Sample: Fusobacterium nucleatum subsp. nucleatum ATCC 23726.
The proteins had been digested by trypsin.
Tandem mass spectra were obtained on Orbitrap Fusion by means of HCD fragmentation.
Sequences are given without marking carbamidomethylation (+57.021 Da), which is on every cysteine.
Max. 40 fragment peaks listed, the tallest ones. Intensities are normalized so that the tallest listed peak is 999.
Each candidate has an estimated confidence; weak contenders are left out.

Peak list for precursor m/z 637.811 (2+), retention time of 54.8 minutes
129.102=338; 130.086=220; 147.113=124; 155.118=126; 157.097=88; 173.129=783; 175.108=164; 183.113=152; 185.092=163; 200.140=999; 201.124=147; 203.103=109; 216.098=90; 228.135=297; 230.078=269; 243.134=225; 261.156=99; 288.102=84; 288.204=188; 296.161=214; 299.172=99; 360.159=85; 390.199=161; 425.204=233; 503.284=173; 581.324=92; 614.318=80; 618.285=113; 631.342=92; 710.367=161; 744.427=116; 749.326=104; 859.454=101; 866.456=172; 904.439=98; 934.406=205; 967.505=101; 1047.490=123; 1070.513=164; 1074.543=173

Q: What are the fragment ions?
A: y1-H2O (129.102), y1-NH3 (130.086), y1 (147.113), a2 (200.140), b2 (228.135), y2 (261.156), int. LGQ (299.172), y5 (618.285), y6 (749.326), y8 (934.406), y9 (1047.490)

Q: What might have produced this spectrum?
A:
* NILGQMNQDNK - very high, 99%
Probably mixed in: TVNTDIQLGGEK/2 at m/z 637.84, with b2 (201.124), y4 (390.199), y5 (503.284), y6 (631.342), y7 (744.427), y8 (859.454), y10 (1074.543)